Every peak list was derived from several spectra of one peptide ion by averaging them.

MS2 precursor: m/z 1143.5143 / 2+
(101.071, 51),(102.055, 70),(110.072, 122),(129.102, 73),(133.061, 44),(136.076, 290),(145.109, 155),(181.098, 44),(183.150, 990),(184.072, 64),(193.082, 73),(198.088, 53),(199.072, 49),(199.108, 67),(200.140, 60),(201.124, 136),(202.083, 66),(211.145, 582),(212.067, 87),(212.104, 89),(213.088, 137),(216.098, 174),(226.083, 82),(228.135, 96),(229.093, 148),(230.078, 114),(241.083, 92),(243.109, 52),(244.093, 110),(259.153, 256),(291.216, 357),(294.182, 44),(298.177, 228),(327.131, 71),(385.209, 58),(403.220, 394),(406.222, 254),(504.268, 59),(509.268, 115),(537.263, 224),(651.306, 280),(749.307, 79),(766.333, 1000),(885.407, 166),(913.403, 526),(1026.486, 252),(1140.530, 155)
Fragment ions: Q immonium 101.07 | whole tag 145.11 | int(TP-H2O) 181.10 | int(PI-CO) 183.15 | y2 193.08 | int(NT-H2O) 198.09 | int(TP) 199.11 | int(LN-CO) 200.14 | int(IS) 201.12 | int(ND-CO) 202.08 | int(PI) 211.15 | int(NT) 216.10 | int(LN) 228.14 | int(NN) 229.09 | int(ND) 230.08 | int(QN) 243.11 | int(DQ) 244.09 | b1 259.15 | int(PIS) 298.18 | y4-H2O 385.21 | y4 403.22 | b2 406.22 | y5 504.27 | a3 509.27 | b3 537.26 | b4 651.31 | b5-NH3 749.31 | b5 766.33 | a6 885.41 | b6 913.40 | b7 1026.49 | b8 1140.53
Sequences that fit:
1) [iTRAQ4plex]-NFMNDFLNNGNDQNTPISS	0.99
Modified residues: an iTRAQ 4-plex tag on the N-terminus
Explained intensity: 81%
Backbone bonds with an ion: 11 of 18

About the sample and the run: Origin (species): Plasmodium falciparum. Fragmentation = HCD.